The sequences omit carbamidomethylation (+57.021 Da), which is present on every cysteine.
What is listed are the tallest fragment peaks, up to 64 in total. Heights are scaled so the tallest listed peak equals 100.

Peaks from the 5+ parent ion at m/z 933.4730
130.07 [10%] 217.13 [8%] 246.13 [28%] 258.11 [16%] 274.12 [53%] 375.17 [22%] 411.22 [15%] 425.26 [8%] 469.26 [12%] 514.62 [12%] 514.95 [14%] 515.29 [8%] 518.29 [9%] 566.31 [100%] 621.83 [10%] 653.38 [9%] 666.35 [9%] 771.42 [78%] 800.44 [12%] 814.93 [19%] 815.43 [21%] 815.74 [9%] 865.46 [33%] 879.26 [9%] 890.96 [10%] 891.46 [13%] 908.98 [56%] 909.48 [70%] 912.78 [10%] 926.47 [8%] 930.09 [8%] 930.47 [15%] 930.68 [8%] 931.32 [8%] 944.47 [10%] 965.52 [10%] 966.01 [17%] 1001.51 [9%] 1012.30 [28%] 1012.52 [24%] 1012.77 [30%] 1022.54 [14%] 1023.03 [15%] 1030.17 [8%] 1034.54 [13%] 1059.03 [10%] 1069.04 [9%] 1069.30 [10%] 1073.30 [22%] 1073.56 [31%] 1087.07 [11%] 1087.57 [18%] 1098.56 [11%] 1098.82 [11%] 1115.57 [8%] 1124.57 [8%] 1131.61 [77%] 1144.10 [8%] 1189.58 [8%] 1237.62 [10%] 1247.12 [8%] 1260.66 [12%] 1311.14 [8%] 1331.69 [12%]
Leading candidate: SWTPFPHVDFWLHQDDKQILENLSTSPLAEPPHFVEHIR
Match confidence: fairly high
PTMs: none; Calculated monoisotopic mass: 4662.3084 Da; Precursor error: +4.3 ppm; Explained intensity: 64%; Backbone bonds with an ion: 17 of 38; Source protein: Protein N-terminal asparagine amidohydrolase (NTAN1, Q96AB6); Protein positions: 231-269; Organism: Homo sapiens; Order not fixed by the main ion series: S1-W2, P4-I19, P27-L28, V35-E36, H37-R39
Annotation: 246.13: a2, 274.12: b2, 375.17: b3, 411.22: int PLAE, 425.26: y3, 469.26: y7²⁺, 514.62: y13³⁺, 514.95: y13³⁺ isotope, 566.31: y9²⁺, 621.83: y10-H2O²⁺, 653.38: y5, 666.35: y11²⁺, 771.42: y13²⁺, 800.44: y6, 814.93: y14²⁺, 815.43: y14²⁺ isotope, 865.46: y15²⁺, 908.98: y16²⁺, 909.48: y16²⁺ isotope, 965.52: y17²⁺, 966.01: y17²⁺ isotope, 1022.54: y18²⁺, 1087.07: y19²⁺, 1087.57: y19²⁺ isotope, 1131.61: y9, 1189.58: b19²⁺, 1237.62: b20-NH3²⁺, 1260.66: y10, 1331.69: y11

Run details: Taxonomy: Homo sapiens. Precursor fragmentation: HCD.